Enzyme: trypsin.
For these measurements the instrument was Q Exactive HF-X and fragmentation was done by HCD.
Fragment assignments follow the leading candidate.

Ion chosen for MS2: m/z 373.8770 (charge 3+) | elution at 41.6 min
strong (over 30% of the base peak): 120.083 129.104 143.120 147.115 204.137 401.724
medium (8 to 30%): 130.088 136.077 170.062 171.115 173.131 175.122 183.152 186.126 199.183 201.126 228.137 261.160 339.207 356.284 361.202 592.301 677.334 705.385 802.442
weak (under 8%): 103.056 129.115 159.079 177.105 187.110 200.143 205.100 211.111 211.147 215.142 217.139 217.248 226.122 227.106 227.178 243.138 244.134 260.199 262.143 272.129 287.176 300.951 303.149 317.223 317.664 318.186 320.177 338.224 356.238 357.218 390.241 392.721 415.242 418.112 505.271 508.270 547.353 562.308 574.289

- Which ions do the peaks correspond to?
  F immonium: 120.083
y(1): 147.115
y(7)(2+): 401.724
y(1)-H2O: 129.104
int. GL-CO: 143.120
y(5): 592.301
y(1)-NH3: 130.088
int. LS-CO: 173.131
int. LP-CO: 183.152
y(7): 802.442
y(6): 705.385
int. GL: 171.115
int. LS: 201.126
b(2): 205.100
int. LP: 211.147
y(7)-H2O(2+): 392.721
y(2)-H2O: 244.134
y(3): 390.241
b(3): 318.186
a(2): 177.105
y(2): 262.143
y(4): 505.271
b(4): 415.242
y(3)-NH3(2+): 187.110
y(5)-H2O: 574.289

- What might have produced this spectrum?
  1. FGLPLSDKDK, 0.99